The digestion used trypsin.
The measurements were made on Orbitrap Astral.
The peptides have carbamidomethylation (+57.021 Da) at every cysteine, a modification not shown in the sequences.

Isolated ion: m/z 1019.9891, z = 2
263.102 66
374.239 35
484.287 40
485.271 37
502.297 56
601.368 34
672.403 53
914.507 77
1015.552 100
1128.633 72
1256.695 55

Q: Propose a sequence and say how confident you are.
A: DFVNCM[+15.9949]GALTGGQAVQQVK, near certain, 99%

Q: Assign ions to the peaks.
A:
- 1015.552: y_10
- 914.507: y_9
- 1128.633: y_11
- 263.102: b_2
- 502.297: y_4
- 1256.695: y_13
- 672.403: y_6
- 484.287: y_4-H2O
- 485.271: y_4-NH3
- 374.239: y_3
- 601.368: y_5

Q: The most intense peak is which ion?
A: m/z 1015.552 is identified as y_10, representing the last 10 residues (TGGQAVQQVK), charge 1+.

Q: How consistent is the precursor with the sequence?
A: Error in ppm: +1.2 (calculated m/z 1019.9879).

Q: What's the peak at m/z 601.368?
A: m/z 601.368 represents y_5, namely the last 5 residues (VQQVK), charge 1+.

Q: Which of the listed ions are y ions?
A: y3, y4, y5, y6, y9, y10, y11 and y13.